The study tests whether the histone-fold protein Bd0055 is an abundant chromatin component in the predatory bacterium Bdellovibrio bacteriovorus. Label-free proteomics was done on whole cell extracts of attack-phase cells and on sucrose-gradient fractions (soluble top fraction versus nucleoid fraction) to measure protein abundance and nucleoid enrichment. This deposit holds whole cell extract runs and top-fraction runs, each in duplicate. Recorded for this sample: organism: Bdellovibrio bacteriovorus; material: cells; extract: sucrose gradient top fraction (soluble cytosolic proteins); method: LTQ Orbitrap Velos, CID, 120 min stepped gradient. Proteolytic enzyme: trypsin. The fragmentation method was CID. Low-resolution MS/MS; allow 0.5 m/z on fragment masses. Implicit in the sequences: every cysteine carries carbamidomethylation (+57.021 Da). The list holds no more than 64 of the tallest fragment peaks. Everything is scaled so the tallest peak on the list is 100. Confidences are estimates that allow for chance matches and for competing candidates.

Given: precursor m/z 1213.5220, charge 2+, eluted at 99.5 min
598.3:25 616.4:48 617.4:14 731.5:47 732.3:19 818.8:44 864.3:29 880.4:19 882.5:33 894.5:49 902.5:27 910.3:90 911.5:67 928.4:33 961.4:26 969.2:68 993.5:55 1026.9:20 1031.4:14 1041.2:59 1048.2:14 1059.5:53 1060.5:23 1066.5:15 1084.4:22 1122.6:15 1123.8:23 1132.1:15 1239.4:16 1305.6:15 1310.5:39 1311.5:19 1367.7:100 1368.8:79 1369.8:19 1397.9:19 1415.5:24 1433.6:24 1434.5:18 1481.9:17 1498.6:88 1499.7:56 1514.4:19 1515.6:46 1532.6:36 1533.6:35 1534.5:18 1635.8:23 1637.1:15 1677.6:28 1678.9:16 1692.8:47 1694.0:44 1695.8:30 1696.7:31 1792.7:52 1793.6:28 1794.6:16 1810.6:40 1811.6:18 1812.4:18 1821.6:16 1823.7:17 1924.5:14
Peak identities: 616.4 y5 | 731.5 y6 +D | 894.5 y7 +Y | 993.5 y8 +V | 1122.6 y9 +E | 1310.5 y11 +TS | 1367.7 y12 +G | 1498.6 y13 +M | 1635.8 y14 +H | 818.8 y14++ | 1692.8 y15 +G | 1821.6 y16 +E | 911.5 y16++ | 969.2 y17++ +D | 928.4 b9 | 1059.5 b10 +M | 1433.6 b14 | 1532.6 b15 +V | 1695.8 b16 +Y | 1810.6 b17 +D | 598.3 y5-H2O | 902.5 y16-H2O++ | 910.3 b9-H2O | 1041.2 b10-H2O | 1415.5 b14-H2O | 1514.4 b15-H2O | 1677.6 b16-H2O | 1792.7 b17-H2O | 1031.4 a10 | 1026.9 y18++ or b19++ | 617.4 y5 iso1 | 732.3 y6 iso1 | 1060.5 b10 iso1 | 1311.5 y11 iso1 | 1368.8 y12 iso1 | 1434.5 b14 iso1 | 1499.7 y13 iso1 | 1533.6 b15 iso1 | 1696.7 b16 iso1 | 1793.6 b17-H2O iso1 | 1811.6 b17 iso1
What it could be:
- ESSADDEGHMGTSEVYDQIDLK | firm
Modified residues: none
Precursor error: +2.8 ppm
Share of listed intensity explained: 77%
Backbone bonds with an ion: 12 of 21
From protein: Zn-dependent protease (B9G79_13770, A0A1Z3NAS2)
Position in protein: 185-206
Organism: Bdellovibrio bacteriovorus
Observed mass: 2425.029 Da